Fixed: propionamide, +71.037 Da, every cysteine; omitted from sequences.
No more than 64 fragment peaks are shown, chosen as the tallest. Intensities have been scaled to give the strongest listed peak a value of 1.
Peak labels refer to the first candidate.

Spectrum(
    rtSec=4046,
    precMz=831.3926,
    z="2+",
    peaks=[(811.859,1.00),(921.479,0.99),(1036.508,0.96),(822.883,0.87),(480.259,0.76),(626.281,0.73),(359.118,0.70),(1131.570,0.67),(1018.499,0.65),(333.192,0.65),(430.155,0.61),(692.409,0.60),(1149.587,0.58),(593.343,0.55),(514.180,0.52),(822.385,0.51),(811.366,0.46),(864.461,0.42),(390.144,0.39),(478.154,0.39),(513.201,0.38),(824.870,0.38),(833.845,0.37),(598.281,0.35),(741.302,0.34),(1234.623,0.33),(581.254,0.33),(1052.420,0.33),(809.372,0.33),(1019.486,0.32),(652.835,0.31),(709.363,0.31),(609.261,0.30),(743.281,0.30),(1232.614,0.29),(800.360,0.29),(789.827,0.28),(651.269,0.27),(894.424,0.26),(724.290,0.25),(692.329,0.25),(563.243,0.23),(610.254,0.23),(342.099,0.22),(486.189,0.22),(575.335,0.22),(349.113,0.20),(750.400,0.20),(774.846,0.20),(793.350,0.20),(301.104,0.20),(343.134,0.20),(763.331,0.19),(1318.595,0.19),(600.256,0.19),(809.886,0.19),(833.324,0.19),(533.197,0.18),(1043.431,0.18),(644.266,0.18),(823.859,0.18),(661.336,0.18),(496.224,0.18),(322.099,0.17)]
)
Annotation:
333.192 y3
342.099 b3-NH3
359.118 b3
430.155 b4
480.259 y4
513.201 b5
575.335 y5-H2O
593.343 y5
598.281 a6
609.261 b6-NH3
626.281 b6
692.409 y6
709.363 y14++
724.290 b7-NH3
741.302 b7
822.385 precursor-H2O++
822.883 precursor-NH3++
864.461 y8
921.479 y9
1018.499 y10-H2O
1019.486 y10-NH3
1036.508 y10
1052.420 b11-NH3
1131.570 y11-H2O
1149.587 y11
1232.614 y12
Likeliest peptide: DENAT[-18.0106]LDGGDVLFTGR
Assignment confidence: 75%
Other possibilities: DENATLD[-18.0106]GGDVLFTGR - 15%
The doubt is over which residue is modified.
Protein's organism: Homo sapiens
Observed mass: 1660.771 Da

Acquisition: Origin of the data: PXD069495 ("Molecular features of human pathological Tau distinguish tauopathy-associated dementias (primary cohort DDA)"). Species of origin: Homo sapiens. The sample was digested using trypsin. The instrument used was timsTOF Pro.